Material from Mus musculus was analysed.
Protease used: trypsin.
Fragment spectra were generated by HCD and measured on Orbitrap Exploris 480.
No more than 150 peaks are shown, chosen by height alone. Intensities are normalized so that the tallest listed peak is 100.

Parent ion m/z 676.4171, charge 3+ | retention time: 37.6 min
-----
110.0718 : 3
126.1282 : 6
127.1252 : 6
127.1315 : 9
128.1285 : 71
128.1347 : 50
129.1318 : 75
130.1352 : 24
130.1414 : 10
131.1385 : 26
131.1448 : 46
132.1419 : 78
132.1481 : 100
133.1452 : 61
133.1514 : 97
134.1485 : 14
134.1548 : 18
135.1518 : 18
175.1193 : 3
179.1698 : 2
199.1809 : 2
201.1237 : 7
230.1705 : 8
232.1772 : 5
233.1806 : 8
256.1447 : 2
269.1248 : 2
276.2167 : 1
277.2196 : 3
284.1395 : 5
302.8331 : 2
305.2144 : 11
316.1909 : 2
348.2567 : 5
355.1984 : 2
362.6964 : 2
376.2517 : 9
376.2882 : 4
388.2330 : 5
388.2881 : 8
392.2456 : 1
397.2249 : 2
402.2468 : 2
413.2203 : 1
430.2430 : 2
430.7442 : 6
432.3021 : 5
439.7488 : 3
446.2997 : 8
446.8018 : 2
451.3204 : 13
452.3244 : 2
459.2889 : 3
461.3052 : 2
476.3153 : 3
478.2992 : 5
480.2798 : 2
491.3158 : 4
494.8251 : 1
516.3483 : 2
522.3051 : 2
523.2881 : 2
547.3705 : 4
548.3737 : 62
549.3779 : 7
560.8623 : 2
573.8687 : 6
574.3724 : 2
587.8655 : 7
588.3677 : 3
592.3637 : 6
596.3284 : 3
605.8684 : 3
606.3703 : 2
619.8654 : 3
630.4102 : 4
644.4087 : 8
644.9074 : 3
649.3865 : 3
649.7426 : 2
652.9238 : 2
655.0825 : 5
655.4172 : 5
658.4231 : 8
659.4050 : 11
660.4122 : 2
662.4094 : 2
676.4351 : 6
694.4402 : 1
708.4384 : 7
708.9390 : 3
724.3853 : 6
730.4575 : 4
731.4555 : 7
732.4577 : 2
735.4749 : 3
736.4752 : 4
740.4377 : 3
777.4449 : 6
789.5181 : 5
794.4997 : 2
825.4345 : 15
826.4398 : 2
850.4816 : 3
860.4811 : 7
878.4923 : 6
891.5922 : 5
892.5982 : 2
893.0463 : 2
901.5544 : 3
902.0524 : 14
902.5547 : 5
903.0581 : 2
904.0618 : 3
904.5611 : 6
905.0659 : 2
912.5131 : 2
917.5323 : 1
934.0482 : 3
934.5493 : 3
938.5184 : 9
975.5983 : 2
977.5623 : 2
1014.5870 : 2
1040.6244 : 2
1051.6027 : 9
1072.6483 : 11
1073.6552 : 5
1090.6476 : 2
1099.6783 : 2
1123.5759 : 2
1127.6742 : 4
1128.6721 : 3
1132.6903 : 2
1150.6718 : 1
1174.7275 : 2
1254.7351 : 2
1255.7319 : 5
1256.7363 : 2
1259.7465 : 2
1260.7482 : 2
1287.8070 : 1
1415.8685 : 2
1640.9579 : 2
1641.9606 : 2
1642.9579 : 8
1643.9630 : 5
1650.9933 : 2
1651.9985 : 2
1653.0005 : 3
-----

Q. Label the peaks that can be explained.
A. 126.1282 [reporter ion]; 127.1252 [reporter ion]; 127.1315 [reporter ion]; 128.1285 [reporter ion]; 128.1347 [reporter ion]; 129.1318 [reporter ion]; 130.1352 [reporter ion]; 130.1414 [reporter ion]; 131.1385 [reporter ion]; 131.1448 [reporter ion]; 132.1419 [reporter ion]; 132.1481 [reporter ion]; 133.1452 [reporter ion]; 133.1514 [reporter ion]; 134.1485 [reporter ion]; 134.1548 [reporter ion]; 135.1518 [reporter ion]; 305.2144 [intact tag]; 348.2567 [a1]; 376.2517 [b1]; 397.2249 [int PWI]; 451.3204 [y1]; 452.3244 [y1 isotope]; 459.2889 [b2-CH4SO]; 478.2992 [b3++]; 523.2881 [b2]; 548.3737 [y2]; 549.3779 [y2 isotope]; 619.8654 [b5++]; 655.0825 [prec-CH4SO+++]; 655.4172 [prec-CH4SO+++ isotope]; 658.4231 [y3-H2O]; 659.4050 [y3-NH3]; 660.4122 [y3-NH3 isotope]; 740.4377 [b7++]; 789.5181 [y4]; 891.5922 [b3-CH4SO]; 892.5982 [b3-CH4SO isotope]; 975.5983 [y5]; 1072.6483 [y6]; 1073.6552 [y6 isotope]; 1174.7275 [b5-CH4SO]; 1287.8070 [b6-CH4SO]; 1415.8685 [b7-CH4SO]; 1651.9985 [y8]; 1653.0005 [y8 isotope]

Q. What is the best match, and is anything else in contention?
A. (+304.21)-AM(+15.99)K(+304.21)PWIQPK(+304.21), 0.99
Likely co-fragmented peptide: (+304.21)-SVTGQTVLITGAGHGIGR (3+, m/z 676.72): 175.1193 [y1]; 402.2468 [y4]; 491.3158 [b2]; 592.3637 [b3]; 596.3284 [y6]; 649.3865 [b4]; 724.3853 [y8]; 777.4449 [b5]; 825.4345 [y9]; 878.4923 [b6]; 938.5184 [y10]; 977.5623 [b7]; 1051.6027 [y11]; 1090.6476 [b8]; 1150.6718 [y12]